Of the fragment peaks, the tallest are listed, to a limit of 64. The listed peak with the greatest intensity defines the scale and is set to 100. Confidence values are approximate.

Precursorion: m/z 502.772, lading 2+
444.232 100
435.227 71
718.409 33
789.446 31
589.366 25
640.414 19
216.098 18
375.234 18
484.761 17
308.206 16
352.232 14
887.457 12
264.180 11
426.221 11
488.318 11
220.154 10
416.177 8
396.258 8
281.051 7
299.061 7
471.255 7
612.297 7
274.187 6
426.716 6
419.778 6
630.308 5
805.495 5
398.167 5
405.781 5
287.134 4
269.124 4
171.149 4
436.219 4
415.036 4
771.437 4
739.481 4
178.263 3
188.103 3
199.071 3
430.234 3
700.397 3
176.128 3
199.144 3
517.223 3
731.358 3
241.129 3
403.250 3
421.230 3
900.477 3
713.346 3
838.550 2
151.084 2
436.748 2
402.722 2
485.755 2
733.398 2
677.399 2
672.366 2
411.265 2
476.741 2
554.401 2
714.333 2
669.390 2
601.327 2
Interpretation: NTAETITRV
Confidence: 0.99
Also possible: none in contention
PTMs: none
Elemental formula: C41H73N13O16
Calculated monoisotopic mass: 1003.5298 Da
Intensity explained: 64%
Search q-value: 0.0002
Species: Homo sapiens
Order not fixed by the main ion series: N1-T2
Fragment assignments:
ion	m/z
b8^2+	444.232
b8-H2O^2+	435.227
y6	718.409
y7	789.446
y5	589.366
b2	216.098
y3	375.234
b8	887.457
y4	488.318
b4	416.177
b6-H2O	612.297
y2	274.187
b6	630.308
b4-H2O	398.167
b3	287.134
b3-H2O	269.124
y7-H2O	771.437
a2	188.103
b2-NH3	199.071
y6-H2O	700.397
b5	517.223
b7	731.358
b7-H2O	713.346
y8-H2O^2+	436.748
b7-NH3	714.333

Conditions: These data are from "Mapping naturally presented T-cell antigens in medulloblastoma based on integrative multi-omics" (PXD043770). The biological material was derived from Homo sapiens. Recorded for this sample: material: brain tumor tissue; clinical group: medulloblastoma; extract: HLA class I immunoprecipitation (W6/32). The workflow contained no protease digestion step. Tandem mass spectra were obtained on Orbitrap Fusion Lumos by means of CID fragmentation.